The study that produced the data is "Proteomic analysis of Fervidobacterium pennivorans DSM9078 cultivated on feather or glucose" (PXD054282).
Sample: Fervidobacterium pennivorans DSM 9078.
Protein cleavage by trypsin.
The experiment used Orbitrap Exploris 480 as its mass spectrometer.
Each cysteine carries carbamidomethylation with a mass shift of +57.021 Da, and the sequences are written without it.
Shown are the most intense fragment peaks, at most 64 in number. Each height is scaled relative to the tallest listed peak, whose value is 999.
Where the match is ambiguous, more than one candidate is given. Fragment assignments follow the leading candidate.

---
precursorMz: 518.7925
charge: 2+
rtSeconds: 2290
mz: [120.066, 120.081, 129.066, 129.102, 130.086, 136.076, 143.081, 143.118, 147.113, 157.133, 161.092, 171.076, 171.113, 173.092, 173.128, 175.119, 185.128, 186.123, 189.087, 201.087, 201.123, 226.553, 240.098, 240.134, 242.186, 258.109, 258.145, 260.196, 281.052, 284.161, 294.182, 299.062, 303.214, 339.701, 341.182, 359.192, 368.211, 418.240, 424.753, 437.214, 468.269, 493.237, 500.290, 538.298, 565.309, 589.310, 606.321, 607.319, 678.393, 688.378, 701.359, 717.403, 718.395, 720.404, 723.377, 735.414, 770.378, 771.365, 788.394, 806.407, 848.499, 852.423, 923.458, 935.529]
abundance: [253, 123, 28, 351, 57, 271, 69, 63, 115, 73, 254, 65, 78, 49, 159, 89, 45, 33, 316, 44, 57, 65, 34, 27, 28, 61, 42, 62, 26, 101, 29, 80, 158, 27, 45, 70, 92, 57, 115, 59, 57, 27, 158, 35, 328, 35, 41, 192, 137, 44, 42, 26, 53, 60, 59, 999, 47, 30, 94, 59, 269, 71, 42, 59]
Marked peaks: 147.113 -> y1, 303.214 -> y2, 418.240 -> y3, 565.309 -> y4, 678.393 -> y5, 339.701 -> y5++, 735.414 -> y6, 368.211 -> y6++, 848.499 -> y7, 424.753 -> y7++, 935.529 -> y8, 468.269 -> y8++, 189.087 -> b2, 359.192 -> b4, 129.102 -> y1-H2O, 130.086 -> y1-NH3, 717.403 -> y6-H2O, 718.395 -> y6-NH3, 171.076 -> b2-H2O, 284.161 -> b3-H2O, 341.182 -> b4-H2O, 161.092 -> a2, 143.118 -> internal IG-CO, 171.113 -> internal IG, 173.128 -> internal SI-CO, 201.123 -> internal SI, 240.134 -> internal SIG-H2O, 258.145 -> internal SIG, 120.081 -> immonium F
Proposed peptides:
- TSIGIFDRK - confident
Molecular formula: C46H77N13O14 | Theoretical neutral mass: 1035.5713 Da | Precursor error: -0.8 ppm | Share of listed intensity explained: 64% | From protein: Family 31 glycosyl hydrolase, alpha-glucosidase (Ferpe_1831, H9UED9) | Protein positions: 582-590 | Measured neutral mass: 1035.570 Da